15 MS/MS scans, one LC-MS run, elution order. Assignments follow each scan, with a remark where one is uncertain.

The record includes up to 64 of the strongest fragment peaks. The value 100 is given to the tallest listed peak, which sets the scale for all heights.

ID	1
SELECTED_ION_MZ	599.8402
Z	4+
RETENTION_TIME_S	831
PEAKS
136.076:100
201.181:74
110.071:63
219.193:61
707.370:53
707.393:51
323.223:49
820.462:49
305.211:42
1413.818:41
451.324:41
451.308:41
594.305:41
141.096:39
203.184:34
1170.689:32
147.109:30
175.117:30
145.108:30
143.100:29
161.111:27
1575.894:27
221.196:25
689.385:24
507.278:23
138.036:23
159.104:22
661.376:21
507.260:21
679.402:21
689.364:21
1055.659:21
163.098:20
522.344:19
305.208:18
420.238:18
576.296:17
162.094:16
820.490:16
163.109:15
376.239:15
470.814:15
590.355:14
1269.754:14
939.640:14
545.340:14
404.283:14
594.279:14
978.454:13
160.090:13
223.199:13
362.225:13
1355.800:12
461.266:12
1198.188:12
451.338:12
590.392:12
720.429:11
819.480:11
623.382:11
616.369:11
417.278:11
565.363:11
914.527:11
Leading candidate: [+304.2054]-SDSLLYGSVDN[+0.9840]GK[+304.2054]K[+304.2054]
Chance of being right: 0.95
Competing matches: none found
Modified residues: an iTRAQ 8-plex tag on the N-terminus, deamidation on N11, an iTRAQ 8-plex tag on K13 and an iTRAQ 8-plex tag on K14
Backbone bonds with an ion: 9 of 13
Order not fixed by the main ion series: S1-D2, G7-S8, N11-K13
Assigned peaks:
y1 +K[+304.2054]: 451.324
y4 +N[+0.9840]GK[+304.2054]: 1055.659
y5 +D: 1170.689
y6 +V: 1269.754
y8 +GS: 1413.818
b2 +[+304.2054]-SD: 507.278
b3 +S: 594.305
b4 +L: 707.393
b5 +L: 820.462
b3-H2O: 576.296
b4-H2O: 689.385
immonium Y: 136.076
whole tag: 305.211

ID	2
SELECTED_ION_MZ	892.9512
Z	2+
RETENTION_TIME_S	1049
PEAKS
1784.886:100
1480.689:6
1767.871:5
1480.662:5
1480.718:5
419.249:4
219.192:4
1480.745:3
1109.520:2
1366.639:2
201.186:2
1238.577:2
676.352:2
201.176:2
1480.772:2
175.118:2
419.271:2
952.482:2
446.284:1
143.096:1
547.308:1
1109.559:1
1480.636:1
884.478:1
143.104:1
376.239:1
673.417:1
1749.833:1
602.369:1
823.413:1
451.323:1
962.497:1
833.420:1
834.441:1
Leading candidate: [+304.2054]-NQEFEC[+57.0215]AGVALSR
Chance of being right: 0.90
Competing matches: none found
Modified residues: an iTRAQ 8-plex tag on the N-terminus and carbamidomethylation on C6
Backbone bonds with an ion: 7 of 12
Order not fixed by the main ion series: C6-A7, G8-S12
Assigned peaks:
y1 +R: 175.118
y6: 602.369
y8 +C[+57.0215]A: 833.420
y10 +FE: 1109.559
y11 +E: 1238.577
y12 +Q: 1366.639
b1 +[+304.2054]-N: 419.249
b2 +Q: 547.308
b3 +E: 676.352
b4 +F: 823.413
b5 +E: 952.482
prec: 1784.886

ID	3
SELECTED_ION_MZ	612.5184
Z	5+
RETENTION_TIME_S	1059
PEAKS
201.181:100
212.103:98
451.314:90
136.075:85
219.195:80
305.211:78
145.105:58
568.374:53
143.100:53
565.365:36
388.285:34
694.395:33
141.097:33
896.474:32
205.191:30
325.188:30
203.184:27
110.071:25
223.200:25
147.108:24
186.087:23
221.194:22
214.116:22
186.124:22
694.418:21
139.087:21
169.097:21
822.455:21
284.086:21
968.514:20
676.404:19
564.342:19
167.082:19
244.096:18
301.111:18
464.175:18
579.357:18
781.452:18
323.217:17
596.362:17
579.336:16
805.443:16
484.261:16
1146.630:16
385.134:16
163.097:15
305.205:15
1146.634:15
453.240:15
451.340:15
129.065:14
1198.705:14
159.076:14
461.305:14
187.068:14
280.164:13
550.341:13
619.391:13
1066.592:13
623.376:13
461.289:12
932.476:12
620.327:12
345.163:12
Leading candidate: K[+304.2054]YGQDAVNVGDEGGFAPNIQENK[+304.2054]
Chance of being right: 0.90
Competing matches: none found
Modified residues: an iTRAQ 8-plex tag on K1 and an iTRAQ 8-plex tag on K23
Backbone bonds with an ion: 10 of 22
Order not fixed by the main ion series: K1-Y2, G3-Q4, N8-A16, P17-I19
Assigned peaks:
y1 +K[+304.2054]: 451.314
y2 +N: 565.365
y3 +E: 694.395
y4 +Q: 822.455
y7 +PNI: 1146.634
b2 +K[+304.2054]Y: 596.362
b4 +GQ: 781.452
b5 +D: 896.474
b6++ +A: 484.261
b7 +V: 1066.592
y3-H2O: 676.404
y4-NH3: 805.443
b2-NH3: 579.336
a2: 568.374
internal GQD: 301.111
internal PNIQ: 453.240
internal YGQD: 464.175
immonium Y: 136.075
whole tag: 305.211

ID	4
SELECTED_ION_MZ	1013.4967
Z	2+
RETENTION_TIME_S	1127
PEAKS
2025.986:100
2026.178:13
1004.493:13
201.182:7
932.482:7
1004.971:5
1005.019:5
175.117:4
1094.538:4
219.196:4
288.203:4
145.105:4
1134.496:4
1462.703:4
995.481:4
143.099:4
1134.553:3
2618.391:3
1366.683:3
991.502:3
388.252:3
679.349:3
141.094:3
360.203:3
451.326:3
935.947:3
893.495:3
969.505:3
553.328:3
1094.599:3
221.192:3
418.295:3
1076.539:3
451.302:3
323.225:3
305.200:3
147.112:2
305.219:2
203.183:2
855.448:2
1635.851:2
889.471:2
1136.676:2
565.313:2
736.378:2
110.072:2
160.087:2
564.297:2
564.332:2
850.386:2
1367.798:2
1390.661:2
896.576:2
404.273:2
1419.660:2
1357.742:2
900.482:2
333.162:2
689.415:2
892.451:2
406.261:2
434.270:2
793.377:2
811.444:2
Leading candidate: [+304.2054]-TFYTDSN[+0.9840]GRDFIER
Chance of being right: 0.60
Competing matches: none found
Assigned peaks:
y1 +R: 175.117
y5: 679.349
y7 +GR: 892.451
y9 +SN[+0.9840]: 1094.538
b1 +[+304.2054]-T: 406.261
b2 +F: 553.328
b5 +YTD: 932.482
b7 +SN[+0.9840]: 1134.553
b10 +GRD: 1462.703
y9-H2O: 1076.539
prec-H2O++: 1004.493
prec-NH3++: 1004.971
prec: 2025.986

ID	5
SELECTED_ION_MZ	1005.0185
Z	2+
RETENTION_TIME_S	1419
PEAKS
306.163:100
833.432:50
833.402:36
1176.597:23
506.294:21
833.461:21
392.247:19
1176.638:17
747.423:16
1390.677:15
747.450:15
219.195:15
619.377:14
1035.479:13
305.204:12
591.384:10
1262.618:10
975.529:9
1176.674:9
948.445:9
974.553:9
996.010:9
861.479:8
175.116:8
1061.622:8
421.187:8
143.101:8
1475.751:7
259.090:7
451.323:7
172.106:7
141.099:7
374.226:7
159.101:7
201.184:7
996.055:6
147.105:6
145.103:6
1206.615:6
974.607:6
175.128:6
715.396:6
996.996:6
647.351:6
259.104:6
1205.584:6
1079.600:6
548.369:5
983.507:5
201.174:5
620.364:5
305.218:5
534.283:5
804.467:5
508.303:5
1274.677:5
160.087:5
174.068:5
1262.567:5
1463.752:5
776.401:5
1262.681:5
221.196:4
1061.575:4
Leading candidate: [+304.2054]-SGGIQGGISN[+0.9840]GEIIN[+0.9840]MR
Chance of being right: 0.99
Competing matches: none found
Modified residues: an iTRAQ 8-plex tag on the N-terminus, deamidation on N10 and deamidation on N15
Backbone bonds with an ion: 15 of 16
Order not fixed by the main ion series: none
Assigned peaks:
y1 +R: 175.116
y2 +M: 306.163
y3 +N[+0.9840]: 421.187
y5 +II: 647.351
y6 +E: 776.401
y7 +G: 833.432
y8 +N[+0.9840]: 948.445
y9 +S: 1035.479
y11 +GI: 1205.584
y12 +G: 1262.618
y13 +Q: 1390.677
b1 +[+304.2054]-S: 392.247
b3 +GG: 506.294
b4 +I: 619.377
b5 +Q: 747.423
b6 +G: 804.467
b7 +G: 861.479
b8 +I: 974.553
b9 +S: 1061.575
b10 +N[+0.9840]: 1176.597
b13 +GEI: 1475.751
prec-H2O++: 996.010

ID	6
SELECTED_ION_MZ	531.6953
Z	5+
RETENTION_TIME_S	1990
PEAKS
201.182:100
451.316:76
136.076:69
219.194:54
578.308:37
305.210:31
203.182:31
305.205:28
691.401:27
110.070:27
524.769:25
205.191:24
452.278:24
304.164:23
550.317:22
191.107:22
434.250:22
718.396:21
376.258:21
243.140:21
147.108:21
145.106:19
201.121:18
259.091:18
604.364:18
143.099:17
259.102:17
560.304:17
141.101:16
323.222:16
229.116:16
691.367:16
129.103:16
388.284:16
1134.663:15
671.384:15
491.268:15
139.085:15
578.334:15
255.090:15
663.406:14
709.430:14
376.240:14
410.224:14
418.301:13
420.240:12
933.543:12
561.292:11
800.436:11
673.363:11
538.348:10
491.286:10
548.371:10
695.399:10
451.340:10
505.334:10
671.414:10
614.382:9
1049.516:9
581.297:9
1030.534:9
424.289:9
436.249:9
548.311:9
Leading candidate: [+304.2054]-FISGHSDIMAGVLAVK[+304.2054]DER picked at isotope +1
Chance of being right: 0.25
Competing matches: [+304.2054]-EGSQVC[+57.0215]PQC[+57.0215]K[+304.2054]TRYK[+304.2054] picked at isotope +1, 0.05
Assigned peaks for the first candidate:
y2 +ER: 304.164
y7: 1134.663
b1 +[+304.2054]-F: 452.278
b4 +ISG: 709.430
b7++ +HSD: 524.769
y5-NH3: 933.543
b4-H2O: 691.401
b7-H2O: 1030.534
a1: 424.289
immonium H: 110.070
whole tag: 305.210

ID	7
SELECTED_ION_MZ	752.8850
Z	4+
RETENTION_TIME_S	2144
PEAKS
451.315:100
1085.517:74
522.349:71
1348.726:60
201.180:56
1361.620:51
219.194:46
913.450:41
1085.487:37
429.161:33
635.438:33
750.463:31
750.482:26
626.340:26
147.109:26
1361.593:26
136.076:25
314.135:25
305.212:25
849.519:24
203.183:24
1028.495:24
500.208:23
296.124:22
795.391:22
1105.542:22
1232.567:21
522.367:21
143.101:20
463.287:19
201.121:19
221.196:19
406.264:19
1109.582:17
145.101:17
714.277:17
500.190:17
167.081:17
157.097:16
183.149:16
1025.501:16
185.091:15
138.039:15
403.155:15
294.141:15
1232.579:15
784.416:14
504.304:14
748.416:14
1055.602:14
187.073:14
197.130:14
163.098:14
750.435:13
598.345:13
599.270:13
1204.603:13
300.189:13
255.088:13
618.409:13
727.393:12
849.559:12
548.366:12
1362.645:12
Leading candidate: [+304.2054]-TGYTGEDGFEISVPSEN[+0.9840]AVDLAK[+304.2054]
Chance of being right: 0.85
Competing matches: none found
Modified residues: an iTRAQ 8-plex tag on the N-terminus, deamidation on N17 and an iTRAQ 8-plex tag on K23
Backbone bonds with an ion: 16 of 22
Order not fixed by the main ion series: I11-V13, P14-A18
Assigned peaks:
y1 +K[+304.2054]: 451.315
y2 +A: 522.349
y3 +L: 635.438
y4 +D: 750.463
y5 +V: 849.519
y10: 1348.726
b1 +[+304.2054]-T: 406.264
b2 +G: 463.287
b3 +Y: 626.340
b4 +T: 727.393
b5 +G: 784.416
b6 +E: 913.450
b7 +D: 1028.495
b8 +G: 1085.517
b9 +F: 1232.579
b10 +E: 1361.620
y3-NH3: 618.409
a3: 598.345
internal PS-CO: 157.097
internal PS-H2O: 167.081
internal PS: 185.091
internal GE: 187.073
internal VP: 197.130
internal IS: 201.121
internal PSE-H2O: 296.124
internal ISV: 300.189
internal PSE: 314.135
internal PSEN[+0.9840]: 429.161
internal PSEN[+0.9840]AV: 599.270
immonium Y: 136.076
whole tag: 305.212

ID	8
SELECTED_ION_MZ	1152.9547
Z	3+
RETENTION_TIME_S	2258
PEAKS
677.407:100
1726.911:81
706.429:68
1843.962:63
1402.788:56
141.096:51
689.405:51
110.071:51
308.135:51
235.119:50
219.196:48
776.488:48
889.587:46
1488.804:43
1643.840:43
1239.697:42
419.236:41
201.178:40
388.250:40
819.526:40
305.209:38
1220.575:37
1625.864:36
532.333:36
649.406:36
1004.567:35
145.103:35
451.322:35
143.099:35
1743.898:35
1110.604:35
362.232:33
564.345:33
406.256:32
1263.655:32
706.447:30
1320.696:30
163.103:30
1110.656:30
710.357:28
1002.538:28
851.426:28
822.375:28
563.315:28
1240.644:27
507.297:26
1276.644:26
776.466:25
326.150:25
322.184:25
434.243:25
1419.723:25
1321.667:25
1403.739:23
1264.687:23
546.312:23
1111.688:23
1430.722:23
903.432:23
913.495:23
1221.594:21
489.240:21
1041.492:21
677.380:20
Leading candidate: [+304.2054]-TTGIVLDSGDGVSHTVPIYEGYALPHAILR picked at isotope +1
Chance of being right: 0.90
Competing matches: none found
Modified residues: an iTRAQ 8-plex tag on the N-terminus
Backbone bonds with an ion: 11 of 29
Order not fixed by the main ion series: T2-I4, L6-D10, V12-H14, T15-V16, P17-Y19, G21-A23, P25-R30
Assigned peaks:
y6: 706.429
y7 +L: 819.526
y10 +GYA: 1110.656
y11 +E: 1239.697
b1 +[+304.2054]-T: 406.256
b4 +TGI: 677.407
b5 +V: 776.488
b10: 1263.655
b11 +G: 1320.696
b14 +VSH: 1643.840
b16 +TV: 1843.962
y6-NH3: 689.405
b3-H2O: 546.312
b13-H2O: 1488.804
b14-H2O: 1625.864
b15-H2O: 1726.911
b16-H2O++: 913.495
internal HAI: 322.184
internal ALPH: 419.236
immonium H: 110.071
whole tag: 305.209

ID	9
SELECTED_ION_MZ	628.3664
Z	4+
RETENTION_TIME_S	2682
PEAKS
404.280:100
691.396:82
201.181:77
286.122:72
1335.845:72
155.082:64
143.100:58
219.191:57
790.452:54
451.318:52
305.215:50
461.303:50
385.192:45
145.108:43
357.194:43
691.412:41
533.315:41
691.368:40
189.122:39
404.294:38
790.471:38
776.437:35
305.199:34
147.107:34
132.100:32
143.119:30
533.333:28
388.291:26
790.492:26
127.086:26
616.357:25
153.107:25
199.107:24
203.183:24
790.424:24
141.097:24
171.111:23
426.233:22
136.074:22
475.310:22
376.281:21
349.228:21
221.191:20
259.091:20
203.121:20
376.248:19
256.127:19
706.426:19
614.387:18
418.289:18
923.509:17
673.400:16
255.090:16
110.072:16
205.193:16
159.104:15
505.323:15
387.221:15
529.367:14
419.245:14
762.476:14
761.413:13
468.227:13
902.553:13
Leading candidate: [+304.2054]-VETGVLK[+304.2054]PGMVVTFGPTGL
Chance of being right: 0.90
Competing matches: none found
Modified residues: an iTRAQ 8-plex tag on the N-terminus and an iTRAQ 8-plex tag on K7
Backbone bonds with an ion: 8 of 18
Order not fixed by the main ion series: T3-G4, L6-K7, P8-G15, P16-T17
Assigned peaks:
y1 +L: 132.100
y2 +G: 189.122
y4 +PT: 387.221
b1 +[+304.2054]-V: 404.280
b2 +E: 533.315
b4 +TG: 691.396
b5 +V: 790.452
b7 +LK[+304.2054]: 1335.845
y2-H2O: 171.111
y5-H2O: 426.233
b3-H2O: 616.357
a1: 376.281
a2: 505.323
internal GPT: 256.127
internal PGM: 286.122

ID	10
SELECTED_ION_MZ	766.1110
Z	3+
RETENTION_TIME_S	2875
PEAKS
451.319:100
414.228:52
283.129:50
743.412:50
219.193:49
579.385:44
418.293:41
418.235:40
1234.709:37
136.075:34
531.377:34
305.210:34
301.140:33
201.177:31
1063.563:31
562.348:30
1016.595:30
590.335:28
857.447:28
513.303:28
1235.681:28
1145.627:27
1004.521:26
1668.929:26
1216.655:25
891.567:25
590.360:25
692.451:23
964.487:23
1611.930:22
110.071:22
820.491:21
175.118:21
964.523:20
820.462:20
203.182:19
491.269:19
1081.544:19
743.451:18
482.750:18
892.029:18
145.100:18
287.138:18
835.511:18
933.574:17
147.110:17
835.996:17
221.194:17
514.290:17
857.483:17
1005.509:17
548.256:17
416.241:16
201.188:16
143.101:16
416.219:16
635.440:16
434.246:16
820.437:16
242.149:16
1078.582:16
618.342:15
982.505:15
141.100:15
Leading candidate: [+304.2054]-LLSSDLTEAVAAQ[+0.9840]LQK[+304.2054]
Chance of being right: 0.35
Competing matches: [+304.2054]-LLSSDLTEAVAAQLQK[+304.2054] picked at isotope +1, 0.25
Assigned peaks for the first candidate:
y1 +K[+304.2054]: 451.319
y2 +Q: 579.385
y3 +L: 692.451
b1 +[+304.2054]-L: 418.293
b2 +L: 531.377
b5 +SSD: 820.462
b6 +L: 933.574
y2-NH3: 562.348
b7-H2O: 1016.595
b8-H2O: 1145.627
b9-H2O: 1216.655
internal AVA: 242.149
whole tag: 305.210

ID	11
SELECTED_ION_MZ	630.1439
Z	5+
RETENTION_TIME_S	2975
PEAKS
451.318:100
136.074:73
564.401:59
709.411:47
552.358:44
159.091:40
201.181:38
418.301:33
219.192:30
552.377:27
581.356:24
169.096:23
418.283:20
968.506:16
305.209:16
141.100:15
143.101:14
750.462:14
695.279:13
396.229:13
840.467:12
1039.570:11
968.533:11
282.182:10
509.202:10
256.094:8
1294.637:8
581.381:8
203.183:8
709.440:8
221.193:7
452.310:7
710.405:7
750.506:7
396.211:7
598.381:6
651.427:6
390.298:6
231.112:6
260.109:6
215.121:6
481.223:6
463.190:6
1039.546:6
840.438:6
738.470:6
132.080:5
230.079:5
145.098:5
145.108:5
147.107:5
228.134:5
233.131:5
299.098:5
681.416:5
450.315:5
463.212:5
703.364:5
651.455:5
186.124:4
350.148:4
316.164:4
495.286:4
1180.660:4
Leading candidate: [+304.2054]-LYQMQAN[+0.9840]GTLLFPAINVNDSVTK[+304.2054]
Chance of being right: 0.80
Competing matches: none found
Assigned peaks:
y1 +K[+304.2054]: 451.318
y2 +T: 552.358
y3 +V: 651.427
y4 +S: 738.470
y8: 1180.660
y15++: 968.533
b1 +[+304.2054]-L: 418.301
b2 +Y: 581.356
b3 +Q: 709.411
b4 +M: 840.467
b5 +Q: 968.506
b6 +A: 1039.546
b9-H2O: 1294.637
a1: 390.298
a3: 681.416
internal PA-CO: 141.100
internal PA: 169.096
internal IN: 228.134
internal FPA: 316.164
internal PAINV: 495.286
immonium Y: 136.074
whole tag: 305.209

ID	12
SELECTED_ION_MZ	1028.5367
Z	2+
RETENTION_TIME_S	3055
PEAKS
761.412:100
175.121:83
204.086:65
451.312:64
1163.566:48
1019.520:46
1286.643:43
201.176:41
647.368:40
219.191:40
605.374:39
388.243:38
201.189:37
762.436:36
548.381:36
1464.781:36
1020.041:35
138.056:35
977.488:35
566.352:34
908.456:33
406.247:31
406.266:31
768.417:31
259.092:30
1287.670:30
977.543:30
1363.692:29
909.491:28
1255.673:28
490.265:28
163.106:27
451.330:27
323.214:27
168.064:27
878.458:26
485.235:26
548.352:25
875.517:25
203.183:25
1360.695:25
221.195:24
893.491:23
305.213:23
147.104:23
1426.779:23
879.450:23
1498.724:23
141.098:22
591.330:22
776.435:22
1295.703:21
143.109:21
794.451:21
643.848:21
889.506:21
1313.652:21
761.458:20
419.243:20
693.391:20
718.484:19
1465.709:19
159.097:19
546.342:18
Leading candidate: [+304.2054]-TWTTVWTDGLTSLDR
Chance of being right: 0.99
Competing matches: none found
Modified residues: an iTRAQ 8-plex tag on the N-terminus
Backbone bonds with an ion: 8 of 14
Order not fixed by the main ion series: W2-T3, T7-D8, G9-T11, S12-D14
Assigned peaks:
y1 +R: 175.121
y4 +SLD: 490.265
y7 +GLT: 761.412
y9 +TD: 977.488
y10 +W: 1163.566
y12 +TV: 1363.692
b1 +[+304.2054]-T: 406.266
b3 +WT: 693.391
b4 +T: 794.451
b5 +V: 893.491
b4-H2O: 776.435
prec-H2O++: 1019.520
prec-NH3++: 1020.041
whole tag: 305.213

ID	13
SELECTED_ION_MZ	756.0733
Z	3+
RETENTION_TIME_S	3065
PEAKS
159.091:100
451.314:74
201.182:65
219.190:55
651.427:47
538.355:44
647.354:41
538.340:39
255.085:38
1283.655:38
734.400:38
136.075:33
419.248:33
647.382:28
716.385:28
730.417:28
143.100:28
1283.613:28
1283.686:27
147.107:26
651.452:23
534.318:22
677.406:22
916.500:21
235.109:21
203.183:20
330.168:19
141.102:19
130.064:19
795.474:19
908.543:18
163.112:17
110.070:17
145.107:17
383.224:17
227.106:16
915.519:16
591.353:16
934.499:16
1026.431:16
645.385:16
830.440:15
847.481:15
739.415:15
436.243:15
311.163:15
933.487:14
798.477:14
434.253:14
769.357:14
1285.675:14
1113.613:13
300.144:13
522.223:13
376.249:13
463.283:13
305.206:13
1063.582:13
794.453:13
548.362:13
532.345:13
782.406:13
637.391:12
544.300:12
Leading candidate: unidentified

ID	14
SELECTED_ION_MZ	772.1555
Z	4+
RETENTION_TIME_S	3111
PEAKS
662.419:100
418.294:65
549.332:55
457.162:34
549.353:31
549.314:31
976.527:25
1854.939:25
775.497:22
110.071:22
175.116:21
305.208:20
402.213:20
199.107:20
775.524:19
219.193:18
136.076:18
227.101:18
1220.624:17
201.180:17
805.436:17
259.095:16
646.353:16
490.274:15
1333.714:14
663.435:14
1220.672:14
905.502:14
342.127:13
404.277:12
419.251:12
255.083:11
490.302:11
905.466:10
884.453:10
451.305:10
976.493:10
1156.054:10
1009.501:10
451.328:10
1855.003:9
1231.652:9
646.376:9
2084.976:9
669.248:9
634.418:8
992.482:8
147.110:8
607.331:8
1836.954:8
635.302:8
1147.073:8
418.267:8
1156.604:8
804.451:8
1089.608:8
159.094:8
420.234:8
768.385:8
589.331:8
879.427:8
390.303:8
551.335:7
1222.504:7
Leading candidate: [+304.2054]-IMLLPEDDPN[+0.9840]ATHIMIATGTGVAPFR
Chance of being right: 0.80
Competing matches: [+304.2054]-IMLLPEDDPNATHIMIATGTGVAPFR picked at isotope +1, 0.10
Assigned peaks for the first candidate:
y1 +R: 175.116
y4 +APF: 490.274
y5 +V: 589.331
y6 +G: 646.376
y8 +GT: 804.451
y9 +T: 905.502
y10 +A: 976.527
y11 +I: 1089.608
y12 +M: 1220.624
y13 +I: 1333.714
y18: 1854.939
y20 +DD: 2084.976
y22++ +PE: 1156.054
b1 +[+304.2054]-I: 418.294
b2 +M: 549.332
b3 +L: 662.419
b4 +L: 775.497
b8: 1231.652
y3-NH3: 402.213
y18-H2O: 1836.954
y19-H2O++: 976.493
a1: 390.303
a3: 634.418
internal PE-CO: 199.107
internal PE: 227.101
internal PED: 342.127
immonium H: 110.071
whole tag: 305.208

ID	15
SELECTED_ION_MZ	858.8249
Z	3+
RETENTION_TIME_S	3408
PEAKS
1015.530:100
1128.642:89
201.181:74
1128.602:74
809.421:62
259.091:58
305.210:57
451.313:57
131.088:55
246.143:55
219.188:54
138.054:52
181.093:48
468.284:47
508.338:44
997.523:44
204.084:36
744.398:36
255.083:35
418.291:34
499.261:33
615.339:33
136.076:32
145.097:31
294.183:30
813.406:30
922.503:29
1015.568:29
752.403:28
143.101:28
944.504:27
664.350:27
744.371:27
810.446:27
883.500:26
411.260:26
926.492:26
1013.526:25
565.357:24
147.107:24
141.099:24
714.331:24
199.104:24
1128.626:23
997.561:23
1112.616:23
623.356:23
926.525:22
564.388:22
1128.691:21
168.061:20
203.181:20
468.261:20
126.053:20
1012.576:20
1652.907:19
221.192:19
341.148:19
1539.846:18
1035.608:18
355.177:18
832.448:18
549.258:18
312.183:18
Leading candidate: [+304.2054]-YFELSALPTLVIIGEDGK[+304.2054] picked at isotope +1
Chance of being right: 0.99
Competing matches: none found
Modified residues: an iTRAQ 8-plex tag on the N-terminus and an iTRAQ 8-plex tag on K18
Backbone bonds with an ion: 13 of 17
Order not fixed by the main ion series: L4-S5, P8-V11
Assigned peaks:
y1 +K[+304.2054]: 451.313
y2 +G: 508.338
y3 +D: 623.356
y3++: 312.183
y4 +E: 752.403
y5 +G: 809.421
y6 +I: 922.503
y7 +I: 1035.608
b1 +[+304.2054]-Y: 468.284
b2 +F: 615.339
b3 +E: 744.398
b5 +LS: 944.504
b6 +A: 1015.530
b7 +L: 1128.626
b5-H2O: 926.492
b6-H2O: 997.523
internal PTLV: 411.260
immonium Y: 136.076
whole tag: 305.210

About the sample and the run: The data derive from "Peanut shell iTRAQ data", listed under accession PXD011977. Sample from Arachis hypogaea. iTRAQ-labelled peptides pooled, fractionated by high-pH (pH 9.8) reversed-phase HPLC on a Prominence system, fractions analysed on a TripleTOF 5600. Sample details: run type: fraction series; material: shell; extract: high-pH reversed-phase peptide fraction; itraq channels: mixed treatment conditions. Cleaved with trypsin. The instrument was TripleTOF 5600.